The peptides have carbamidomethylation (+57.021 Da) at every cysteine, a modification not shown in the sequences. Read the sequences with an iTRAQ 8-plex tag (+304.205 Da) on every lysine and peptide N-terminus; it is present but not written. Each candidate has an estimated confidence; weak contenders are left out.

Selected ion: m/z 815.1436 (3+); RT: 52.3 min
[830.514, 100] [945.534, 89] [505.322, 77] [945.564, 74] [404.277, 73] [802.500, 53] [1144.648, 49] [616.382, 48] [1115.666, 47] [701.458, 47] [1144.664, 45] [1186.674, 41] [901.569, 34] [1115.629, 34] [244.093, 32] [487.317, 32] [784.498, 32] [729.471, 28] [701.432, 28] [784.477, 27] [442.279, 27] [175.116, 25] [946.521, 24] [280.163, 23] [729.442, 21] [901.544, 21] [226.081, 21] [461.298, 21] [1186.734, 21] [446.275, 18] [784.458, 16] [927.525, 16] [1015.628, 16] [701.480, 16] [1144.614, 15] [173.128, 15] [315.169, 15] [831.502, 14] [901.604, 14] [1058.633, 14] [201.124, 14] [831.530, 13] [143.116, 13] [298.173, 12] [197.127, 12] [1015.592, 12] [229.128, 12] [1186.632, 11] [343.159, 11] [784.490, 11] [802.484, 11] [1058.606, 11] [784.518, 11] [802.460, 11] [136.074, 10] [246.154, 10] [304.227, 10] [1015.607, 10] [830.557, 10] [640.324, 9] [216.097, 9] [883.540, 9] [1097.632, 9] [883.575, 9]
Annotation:
int VT-CO	173.128
y(1)	175.116
int PV	197.127
int VT	201.124
int NE-CO	216.097
int NE-H2O	226.081
y(2)-NH3	229.128
int NE	244.093
y(2)	246.154
int TPV-H2O	280.163
int TPV	298.173
int VNE	343.159
b(1)	404.277
y(4)	446.275
b(2)-H2O	487.317
b(2)	505.322
y(6)	616.382
int PVTVNE	640.324
b(4)	701.458
y(7)	729.471
b(5)-H2O	784.490
b(5)	802.500
y(8)	830.514
b(6)-H2O	883.540
b(6)	901.569
y(9)-H2O	927.525
y(9)	945.534
b(7)	1015.607
y(10)	1058.633
y(11)-H2O	1097.632
y(11)	1115.629
b(8)	1144.648
y(12)	1186.674
Call: VTPVTVNELAGLN(deam)TLGISLAR
Reliability: 98%
Molecular formula: C101[13C]7H187N28[15N]O34
Calculated monoisotopic mass: 2442.4000 Da
Error: +3.7 ppm
Share of listed intensity explained: 61%
Bonds covered: 17 of 20
Neutral mass: 2442.409 Da
Order not shown by the fragments: P3-V4, G16-I17, S18-L19

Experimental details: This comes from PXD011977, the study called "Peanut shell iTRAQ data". The sample comes from Arachis hypogaea. The sample: run type: fraction series; material: shell; extract: high-pH reversed-phase peptide fraction; itraq channels: mixed treatment conditions. Protein digestion was performed with trypsin. The measurements were made on TripleTOF 5600.